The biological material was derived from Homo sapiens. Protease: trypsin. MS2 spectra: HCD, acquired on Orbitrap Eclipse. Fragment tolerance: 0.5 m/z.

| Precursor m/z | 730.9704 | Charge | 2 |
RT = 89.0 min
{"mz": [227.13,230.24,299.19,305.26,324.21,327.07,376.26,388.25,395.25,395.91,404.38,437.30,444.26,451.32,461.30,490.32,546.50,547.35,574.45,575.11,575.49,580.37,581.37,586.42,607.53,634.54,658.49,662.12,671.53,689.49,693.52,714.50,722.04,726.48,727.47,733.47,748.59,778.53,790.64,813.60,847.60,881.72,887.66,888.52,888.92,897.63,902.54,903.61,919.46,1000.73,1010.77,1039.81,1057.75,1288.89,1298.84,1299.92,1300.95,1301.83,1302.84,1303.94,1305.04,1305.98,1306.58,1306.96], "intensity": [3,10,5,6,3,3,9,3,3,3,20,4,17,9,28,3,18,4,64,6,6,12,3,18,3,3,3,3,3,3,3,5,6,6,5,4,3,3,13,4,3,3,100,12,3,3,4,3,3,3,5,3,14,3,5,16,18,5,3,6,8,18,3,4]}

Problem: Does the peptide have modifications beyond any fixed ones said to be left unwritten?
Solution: Yes. Modification(s): a TMTpro tag on the N-terminus and a TMTpro tag on K8.

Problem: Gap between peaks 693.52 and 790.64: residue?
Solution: That is a gap of 97.12, so it matches proline (P) (residue mass 97.05).

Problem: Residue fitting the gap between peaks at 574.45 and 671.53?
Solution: They sit 97.08 apart, and that matches proline (P) (residue mass 97.05).

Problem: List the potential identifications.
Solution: {"(tmtpro)-VGLPPLEK(tmtpro)": 0.99}

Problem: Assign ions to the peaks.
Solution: 376.26 = a1; 395.91 = y4 2+; 404.38 = b1; 444.26 = y5 2+ or b2-NH3; 451.32 = y1; 461.30 = b2; 546.50 = a3; 574.45 = b3; 580.37 = y2; 581.37 = y2 isotope; 671.53 = b4; 693.52 = y3; 722.04 = parent-H2O 2+; 790.64 = y4; 881.72 = b6; 887.66 = y5; 888.52 = y5 isotope; 1000.73 = y6; 1010.77 = b7; 1039.81 = y7-H2O; 1057.75 = y7

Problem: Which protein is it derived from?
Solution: Trifunctional enzyme subunit beta, mitochondrial (HADHB, P55084), residues 409 to 416.

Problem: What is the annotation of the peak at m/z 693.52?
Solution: That's y3 at m/z 693.52, in other words the last 3 residues (LEK), charge 1+.